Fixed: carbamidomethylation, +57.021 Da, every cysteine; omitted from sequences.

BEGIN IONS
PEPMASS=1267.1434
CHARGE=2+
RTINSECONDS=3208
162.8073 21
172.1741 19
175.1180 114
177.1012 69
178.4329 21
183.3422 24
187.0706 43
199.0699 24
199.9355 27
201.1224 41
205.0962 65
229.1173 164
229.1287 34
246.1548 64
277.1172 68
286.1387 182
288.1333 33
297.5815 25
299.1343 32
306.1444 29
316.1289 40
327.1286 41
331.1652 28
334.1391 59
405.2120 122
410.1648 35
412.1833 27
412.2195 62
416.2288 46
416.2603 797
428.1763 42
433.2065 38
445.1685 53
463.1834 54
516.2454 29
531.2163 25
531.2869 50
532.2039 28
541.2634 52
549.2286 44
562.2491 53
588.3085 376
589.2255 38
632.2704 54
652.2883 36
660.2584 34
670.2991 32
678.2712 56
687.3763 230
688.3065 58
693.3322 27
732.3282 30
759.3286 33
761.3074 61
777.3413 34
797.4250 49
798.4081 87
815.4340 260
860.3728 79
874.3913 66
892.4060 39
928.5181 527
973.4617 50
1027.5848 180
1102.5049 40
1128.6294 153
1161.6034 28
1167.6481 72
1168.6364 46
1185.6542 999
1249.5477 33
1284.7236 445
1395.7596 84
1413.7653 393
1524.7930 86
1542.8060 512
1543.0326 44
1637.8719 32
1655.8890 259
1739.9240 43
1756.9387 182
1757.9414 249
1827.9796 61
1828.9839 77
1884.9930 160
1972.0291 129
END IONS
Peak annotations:
175.12,y1
177.10,int GF-CO
187.07,int EG
201.12,a2
205.10,int GF
229.12,b2
229.13,y2-NH3
246.15,y2
277.12,int FE
286.14,b3
316.13,int EGF-H2O
334.14,int EGF
405.21,a4
416.26,y4
433.21,b4
463.18,int EGFE
531.29,y5
562.25,b5
588.31,y6
687.38,y7
759.33,b8-H2O
777.34,b8
797.43,y8-H2O
798.41,y8-NH3
815.43,y8
860.37,b9-H2O
928.52,y9
973.46,b10-H2O
1027.58,y10
1102.50,b11-H2O
1128.63,y11
1167.65,y12-H2O
1168.64,y12-NH3
1185.65,y12
1249.55,b12
1284.72,y13
1395.76,y14-H2O
1413.77,y14
1524.79,y15-H2O
1542.81,y15
1637.87,y16-H2O
1655.89,y16
1739.92,y17-NH3
1756.94,y17
1757.94,y17 isotope
1827.98,y18
1828.98,y18 isotope
1884.99,y19
1972.03,y20
Suggested sequence: VEGFESGATLEEVGTVLQVGDGIAR [0.99]
Mods: none | Elemental formula: C109H177N29O40 | Calculated mass: 2532.2708 Da | Precursor error: +0.6 ppm | Matched intensity: 85% | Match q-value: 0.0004 | From protein: ATP synthase subunit alpha (atpA, A5FL34) | Protein's organism: Flavobacterium johnsoniae | Neutral mass: 2532.272 Da

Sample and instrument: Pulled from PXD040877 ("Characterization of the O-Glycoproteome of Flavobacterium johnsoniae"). The origin of the sample is Flavobacterium johnsoniae UW101. Recorded for this sample: strain: UW101; extract: SDS-PAGE gel bands, trypsin digest. Proteolytic enzyme: trypsin. These spectra were measured on Orbitrap Fusion Lumos.